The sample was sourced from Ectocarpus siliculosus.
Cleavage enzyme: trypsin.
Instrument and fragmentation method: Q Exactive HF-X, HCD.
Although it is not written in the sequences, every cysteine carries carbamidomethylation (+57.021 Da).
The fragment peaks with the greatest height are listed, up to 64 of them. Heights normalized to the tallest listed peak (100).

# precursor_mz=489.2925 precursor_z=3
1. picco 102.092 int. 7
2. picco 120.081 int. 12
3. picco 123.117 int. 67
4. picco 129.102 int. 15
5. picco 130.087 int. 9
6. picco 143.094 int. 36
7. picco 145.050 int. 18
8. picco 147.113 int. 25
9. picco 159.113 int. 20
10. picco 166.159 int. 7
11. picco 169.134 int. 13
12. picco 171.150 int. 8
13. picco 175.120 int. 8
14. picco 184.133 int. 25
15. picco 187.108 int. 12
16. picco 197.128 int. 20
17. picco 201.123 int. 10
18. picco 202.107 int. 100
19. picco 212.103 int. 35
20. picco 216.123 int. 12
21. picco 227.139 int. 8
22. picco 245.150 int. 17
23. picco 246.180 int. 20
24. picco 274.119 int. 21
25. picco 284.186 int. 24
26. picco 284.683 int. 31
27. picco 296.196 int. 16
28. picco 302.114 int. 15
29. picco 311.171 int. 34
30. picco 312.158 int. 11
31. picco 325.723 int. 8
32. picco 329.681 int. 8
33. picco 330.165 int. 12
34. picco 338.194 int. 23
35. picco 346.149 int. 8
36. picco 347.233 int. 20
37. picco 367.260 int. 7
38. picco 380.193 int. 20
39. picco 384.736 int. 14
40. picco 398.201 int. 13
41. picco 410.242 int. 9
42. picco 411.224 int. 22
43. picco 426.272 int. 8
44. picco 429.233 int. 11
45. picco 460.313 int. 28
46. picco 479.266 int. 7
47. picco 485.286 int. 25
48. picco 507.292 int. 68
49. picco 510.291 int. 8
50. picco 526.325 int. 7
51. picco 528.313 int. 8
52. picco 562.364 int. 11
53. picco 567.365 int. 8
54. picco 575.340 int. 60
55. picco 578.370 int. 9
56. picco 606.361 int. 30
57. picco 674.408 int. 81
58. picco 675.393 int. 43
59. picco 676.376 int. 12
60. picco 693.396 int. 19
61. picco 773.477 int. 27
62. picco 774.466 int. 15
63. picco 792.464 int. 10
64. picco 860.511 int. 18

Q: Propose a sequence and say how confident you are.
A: VPVPNVSVVDLTVK
Probability: 98%

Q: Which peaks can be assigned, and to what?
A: [(674.408, "y6"), (507.292, "b5"), (575.340, "y5"), (212.103, "internal-PN"), (311.171, "internal-VPN"), (606.361, "b6"), (460.313, "y4"), (773.477, "y7"), (147.113, "y1"), (159.113, "internal-VS-CO"), (347.233, "y3"), (197.128, "b2"), (246.180, "y2"), (693.396, "b7"), (860.511, "y8"), (296.196, "b3"), (129.102, "y1-H2O"), (169.134, "a2"), (398.201, "internal-PNVS"), (330.165, "internal-DLT"), (187.108, "internal-VS"), (312.158, "internal-DLT-H2O"), (429.233, "internal-VDLT"), (201.123, "internal-TV"), (792.464, "b8"), (410.242, "internal-VPNV"), (130.087, "y1-NH3"), (578.370, "a6"), (528.313, "y10-H2O^2+")]

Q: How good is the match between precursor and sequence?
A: The deviation from the calculated m/z of 489.2923 is +0.3 ppm.

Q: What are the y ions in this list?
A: y1, y2, y3, y4, y5, y6, y7 and y8.

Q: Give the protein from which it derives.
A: Glyceraldehyde 3-phosphate dehydrogenase alternative name: imm downregulated 12 (GAP, D7FMT2), residues 212 to 225.

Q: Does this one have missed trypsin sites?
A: Count: 0.